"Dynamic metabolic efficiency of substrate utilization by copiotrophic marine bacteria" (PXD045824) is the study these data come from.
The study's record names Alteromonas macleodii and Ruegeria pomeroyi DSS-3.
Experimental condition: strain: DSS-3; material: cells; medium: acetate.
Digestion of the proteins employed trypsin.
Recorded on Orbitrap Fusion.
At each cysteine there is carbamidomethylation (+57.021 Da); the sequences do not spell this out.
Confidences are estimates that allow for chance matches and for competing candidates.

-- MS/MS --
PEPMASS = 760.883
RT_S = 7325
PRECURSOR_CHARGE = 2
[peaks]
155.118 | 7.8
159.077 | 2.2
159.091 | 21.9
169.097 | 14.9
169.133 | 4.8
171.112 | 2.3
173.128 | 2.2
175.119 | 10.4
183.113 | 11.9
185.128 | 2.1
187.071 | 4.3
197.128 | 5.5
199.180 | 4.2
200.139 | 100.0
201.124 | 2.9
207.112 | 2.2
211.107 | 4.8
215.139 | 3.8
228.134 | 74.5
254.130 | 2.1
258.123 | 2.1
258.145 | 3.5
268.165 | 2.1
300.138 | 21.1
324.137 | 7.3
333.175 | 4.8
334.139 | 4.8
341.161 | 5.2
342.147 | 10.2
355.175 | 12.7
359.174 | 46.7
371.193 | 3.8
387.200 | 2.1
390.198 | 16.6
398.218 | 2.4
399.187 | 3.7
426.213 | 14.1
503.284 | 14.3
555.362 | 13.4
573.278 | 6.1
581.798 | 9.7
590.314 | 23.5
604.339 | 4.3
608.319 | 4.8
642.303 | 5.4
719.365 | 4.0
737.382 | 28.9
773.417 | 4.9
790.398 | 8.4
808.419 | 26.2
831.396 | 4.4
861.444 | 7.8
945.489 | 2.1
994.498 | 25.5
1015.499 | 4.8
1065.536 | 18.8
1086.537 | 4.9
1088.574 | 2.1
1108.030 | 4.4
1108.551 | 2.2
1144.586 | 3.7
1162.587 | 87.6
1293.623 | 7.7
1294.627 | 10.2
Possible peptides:
  NLMPAWAFSLGGEK (99%)
Theoretical neutral mass: 1519.7493 Da | Share of listed intensity explained: 82% | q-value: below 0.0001 | Neutral mass: 1519.751 Da | Stretches of unproven order: N1-L2, G12-K14
Marked peaks:
159.077 → internal-GE-CO
159.091 → imm. W
169.097 → internal-PA
171.112 → internal-LG
173.128 → internal-SL-CO
183.113 → internal-SL-H2O
187.071 → internal-GE
200.139 → a2
201.124 → internal-SL
211.107 → b2-NH3
228.134 → b2
258.123 → internal-AW
258.145 → y2-H2O
300.138 → internal-MPA
333.175 → y3
341.161 → b3-H2O
342.147 → b3-NH3
355.175 → internal-PAW
359.174 → b3
390.198 → y4
426.213 → internal-PAWA
503.284 → y5
573.278 → internal-PAWAF
581.798 → y11^2+
590.314 → y6
719.365 → y7-H2O
737.382 → y7
808.419 → y8
994.498 → y9
1065.536 → y10
1144.586 → y11-H2O
1162.587 → y11
1293.623 → y12
1294.627 → y12 M+1